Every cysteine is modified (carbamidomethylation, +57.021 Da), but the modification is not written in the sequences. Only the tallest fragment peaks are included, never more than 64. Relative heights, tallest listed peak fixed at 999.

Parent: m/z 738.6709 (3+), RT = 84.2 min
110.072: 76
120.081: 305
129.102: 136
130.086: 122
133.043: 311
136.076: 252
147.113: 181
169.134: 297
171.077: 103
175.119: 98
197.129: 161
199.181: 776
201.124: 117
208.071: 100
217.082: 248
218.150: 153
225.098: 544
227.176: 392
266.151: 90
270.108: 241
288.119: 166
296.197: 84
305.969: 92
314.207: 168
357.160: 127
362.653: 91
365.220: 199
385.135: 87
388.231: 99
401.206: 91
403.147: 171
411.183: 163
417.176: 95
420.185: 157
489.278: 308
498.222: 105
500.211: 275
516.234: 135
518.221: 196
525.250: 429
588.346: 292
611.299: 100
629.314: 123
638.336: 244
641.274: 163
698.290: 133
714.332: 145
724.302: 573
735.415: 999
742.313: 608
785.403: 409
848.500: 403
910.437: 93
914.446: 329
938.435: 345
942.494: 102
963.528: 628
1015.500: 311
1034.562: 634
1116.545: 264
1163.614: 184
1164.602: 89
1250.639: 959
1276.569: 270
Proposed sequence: SHPGDFTPVCTTEFLCFAK, probability 0.99
Calculated mass: 2212.9922 Da
Precursor mass error: -0.6 ppm
Matched intensity: 43%
Protein: Peroxiredoxin (cotE, Q18BV5)
Position in protein: 40-58
Taxon: Clostridioides difficile
Cleavage: one end was not made by the enzyme
Stretches of unproven order: S1-H2, P3-F6
Peak identities: 147.11 -> y1 | 218.15 -> y2 | 365.22 -> y3 | 525.25 -> y4 | 638.34 -> y5 | 785.40 -> y6 | 914.45 -> y7 | 1015.50 -> y8 | 1116.55 -> y9 | 1276.57 -> y10 | 225.10 -> b2 | 641.27 -> b6 | 742.31 -> b7 | 420.19 -> b8 2+ | 938.44 -> b9 | 129.10 -> y1-H2O | 130.09 -> y1-NH3 | 201.12 -> y2-NH3 | 724.30 -> b7-H2O | 362.65 -> b7-H2O 2+ | 411.18 -> b8-H2O 2+ | 270.11 -> internal-PGD | 357.16 -> internal-PVC | 417.18 -> internal-PGDF | 110.07 -> imm(H) | 120.08 -> imm(F) | 133.04 -> imm(C(cam))

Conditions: Organism: Clostridioides difficile 630. Conditions of this sample: strain: 630; material: spores; extract: total spore proteins, urea 8 M. The proteins had been digested by trypsin. For these measurements the instrument was Q Exactive HF and fragmentation was done by HCD.